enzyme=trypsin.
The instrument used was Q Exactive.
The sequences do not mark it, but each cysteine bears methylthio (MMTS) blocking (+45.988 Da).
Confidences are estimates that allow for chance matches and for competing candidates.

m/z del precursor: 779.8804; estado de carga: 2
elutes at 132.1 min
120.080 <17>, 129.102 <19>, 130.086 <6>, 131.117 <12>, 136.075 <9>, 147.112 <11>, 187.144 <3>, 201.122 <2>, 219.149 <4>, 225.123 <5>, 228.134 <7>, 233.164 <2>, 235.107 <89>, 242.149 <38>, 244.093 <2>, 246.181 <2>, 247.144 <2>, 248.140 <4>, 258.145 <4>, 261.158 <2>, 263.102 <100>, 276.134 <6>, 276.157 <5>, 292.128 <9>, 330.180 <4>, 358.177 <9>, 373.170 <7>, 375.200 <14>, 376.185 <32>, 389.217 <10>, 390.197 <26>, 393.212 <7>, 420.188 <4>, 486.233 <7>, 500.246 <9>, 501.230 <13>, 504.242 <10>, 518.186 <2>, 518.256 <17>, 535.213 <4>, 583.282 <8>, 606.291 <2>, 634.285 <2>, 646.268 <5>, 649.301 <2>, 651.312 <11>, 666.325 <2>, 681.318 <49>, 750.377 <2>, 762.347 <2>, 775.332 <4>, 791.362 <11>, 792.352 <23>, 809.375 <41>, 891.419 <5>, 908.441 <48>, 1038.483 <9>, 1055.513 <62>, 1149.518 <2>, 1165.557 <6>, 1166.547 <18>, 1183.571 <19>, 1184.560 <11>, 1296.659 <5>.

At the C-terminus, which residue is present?
K, that is, lysine.

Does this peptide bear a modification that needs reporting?
The answer is no.

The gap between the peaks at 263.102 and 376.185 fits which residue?
The residue mass of leucine or isoleucine (L/I) is 113.084, which matches the gap of 113.083.

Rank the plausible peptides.
DFLQFVQYQNEK
P(correct): 99%

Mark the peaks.
147.112 = y1; 276.157 = y2; 390.197 = y3; 518.256 = y4; 681.318 = y5; 809.375 = y6; 908.441 = y7; 1055.513 = y8; 1183.571 = y9; 1296.659 = y10; 263.102 = b2; 376.185 = b3; 504.242 = b4; 651.312 = b5; 750.377 = b6; 129.102 = y1-H2O; 130.086 = y1-NH3; 258.145 = y2-H2O; 373.170 = y3-NH3; 500.246 = y4-H2O; 501.230 = y4-NH3; 791.362 = y6-H2O; 792.352 = y6-NH3; 891.419 = y7-NH3; 1038.483 = y8-NH3; 1165.557 = y9-H2O; 1166.547 = y9-NH3; 583.282 = y9-H2O^2+; 358.177 = b3-H2O; 486.233 = b4-H2O; 634.285 = b5-NH3; 235.107 = a2; 219.149 = internal FV-CO; 228.134 = internal VQ; 233.164 = internal FL-CO; 242.149 = internal LQ; 244.093 = internal NE; 247.144 = internal FV; 248.140 = internal QF-CO; 261.158 = internal FL; 276.134 = internal QF; 292.128 = internal QY; 375.200 = internal QFV; 389.217 = internal FLQ; 420.188 = internal QYQ; 535.213 = internal YQNE; 120.080 = imm F; 136.075 = imm Y

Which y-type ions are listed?
y1, y2, y3, y4, y5, y6, y7, y8, y9 and y10.

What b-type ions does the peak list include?
b2, b3, b4, b5 and b6.

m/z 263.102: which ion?
m/z 263.102, ion b2, the first 2 residues (DF), charge 1+.